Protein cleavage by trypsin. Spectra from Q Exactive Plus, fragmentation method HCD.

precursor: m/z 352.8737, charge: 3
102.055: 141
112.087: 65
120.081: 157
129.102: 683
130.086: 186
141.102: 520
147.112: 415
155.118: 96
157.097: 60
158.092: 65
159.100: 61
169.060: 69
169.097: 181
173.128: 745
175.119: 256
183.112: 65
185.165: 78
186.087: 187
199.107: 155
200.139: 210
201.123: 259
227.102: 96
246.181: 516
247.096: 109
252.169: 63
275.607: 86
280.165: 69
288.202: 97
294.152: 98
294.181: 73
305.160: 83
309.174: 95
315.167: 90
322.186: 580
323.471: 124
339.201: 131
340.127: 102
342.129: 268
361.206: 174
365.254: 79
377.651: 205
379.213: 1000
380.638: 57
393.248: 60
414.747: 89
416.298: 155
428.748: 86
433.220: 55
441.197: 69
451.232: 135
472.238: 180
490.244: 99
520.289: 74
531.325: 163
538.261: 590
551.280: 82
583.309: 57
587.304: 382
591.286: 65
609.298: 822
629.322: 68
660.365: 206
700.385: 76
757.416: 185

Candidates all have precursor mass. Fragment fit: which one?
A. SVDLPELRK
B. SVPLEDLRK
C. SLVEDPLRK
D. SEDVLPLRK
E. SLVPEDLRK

The answer is E.

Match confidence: 99%
What each peak is: 102.055 -> E immonium, 112.087 -> R-17 immonium, 129.102 -> y(1)-18, 130.086 -> y(1)-17, 147.112 -> y(1), 173.128 -> a(2), 183.112 -> b(2)-18, 200.139 -> y(3)-17^2, 201.123 -> b(2), 342.129 -> int(PED), 379.213 -> y(6)^2, 416.298 -> y(3), 428.748 -> y(7)^2, 441.197 -> int(VPED), 531.325 -> y(4), 660.365 -> y(5), 757.416 -> y(6)